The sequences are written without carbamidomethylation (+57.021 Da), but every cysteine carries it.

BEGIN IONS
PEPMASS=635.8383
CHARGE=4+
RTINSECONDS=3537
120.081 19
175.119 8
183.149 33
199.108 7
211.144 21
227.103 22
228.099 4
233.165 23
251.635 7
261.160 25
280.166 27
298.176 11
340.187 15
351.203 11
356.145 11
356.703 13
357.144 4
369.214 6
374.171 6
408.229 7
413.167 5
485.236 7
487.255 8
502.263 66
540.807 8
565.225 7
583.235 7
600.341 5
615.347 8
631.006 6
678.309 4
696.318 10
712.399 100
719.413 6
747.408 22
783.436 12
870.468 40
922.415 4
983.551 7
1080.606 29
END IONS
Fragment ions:
m/z 175.119: y1
m/z 502.263: y4
m/z 251.635: y4 2+
m/z 615.347: y5
m/z 712.399: y6
m/z 356.703: y6 2+
m/z 783.436: y7
m/z 870.468: y8
m/z 983.551: y9
m/z 1080.606: y10
m/z 540.807: y10 2+
m/z 261.160: b2
m/z 408.229: b3
m/z 747.408: b6
m/z 485.236: y4-NH3
m/z 233.165: a2
m/z 719.413: a6
m/z 183.149: int. LP-CO
m/z 199.108: int. PT
m/z 211.144: int. LP
m/z 227.103: int. PE
m/z 280.166: int. PLS-H2O
m/z 298.176: int. PLS
m/z 340.187: int. PEL
m/z 356.145: int. PEE
m/z 369.214: int. PLSA
m/z 374.171: int. FPE
m/z 413.167: int. PEEG
m/z 487.255: int. LFPE
m/z 120.081: imm(F)
Proposed peptide: FLFPELPEEGSTIPLSAPLPTER 0.99
Monoisotopic mass: 2539.3210 Da | Precursor error: +1.2 ppm | Organism: Homo sapiens

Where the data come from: Taxonomy: Homo sapiens. The digestion used trypsin. The fragmentation method was HCD.